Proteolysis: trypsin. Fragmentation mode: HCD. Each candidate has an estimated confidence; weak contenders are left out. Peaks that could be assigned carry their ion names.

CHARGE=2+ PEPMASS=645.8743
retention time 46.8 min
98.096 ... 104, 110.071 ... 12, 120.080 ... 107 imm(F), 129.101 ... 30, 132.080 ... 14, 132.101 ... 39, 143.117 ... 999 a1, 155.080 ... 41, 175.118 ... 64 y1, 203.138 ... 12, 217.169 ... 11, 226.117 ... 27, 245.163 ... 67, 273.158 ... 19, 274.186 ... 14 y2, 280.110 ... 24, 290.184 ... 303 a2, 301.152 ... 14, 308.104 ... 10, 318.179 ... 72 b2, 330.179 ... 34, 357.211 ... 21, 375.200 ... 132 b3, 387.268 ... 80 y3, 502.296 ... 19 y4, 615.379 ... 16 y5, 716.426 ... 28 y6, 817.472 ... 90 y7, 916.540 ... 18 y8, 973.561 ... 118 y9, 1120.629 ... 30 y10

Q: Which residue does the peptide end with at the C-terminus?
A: Arginine (R).

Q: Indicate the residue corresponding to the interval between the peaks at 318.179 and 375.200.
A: The gap comes to 57.021. The residue that fits is glycine (G), residue mass 57.021.

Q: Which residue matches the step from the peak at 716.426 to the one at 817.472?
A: gap=101.046; residue=threonine (T); residue mass=101.048

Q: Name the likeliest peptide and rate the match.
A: {"[Carbamidomethyl]-IFGVTTLDIVR": 0.85}

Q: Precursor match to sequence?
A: The deviation from the calculated m/z of 645.8744 is -0.2 ppm.

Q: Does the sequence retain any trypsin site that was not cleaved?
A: Zero.

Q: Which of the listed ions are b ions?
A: b2 and b3.

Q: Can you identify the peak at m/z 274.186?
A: The ion observed at m/z 274.186 is y2. It represents the last 2 residues (VR), charge 1+.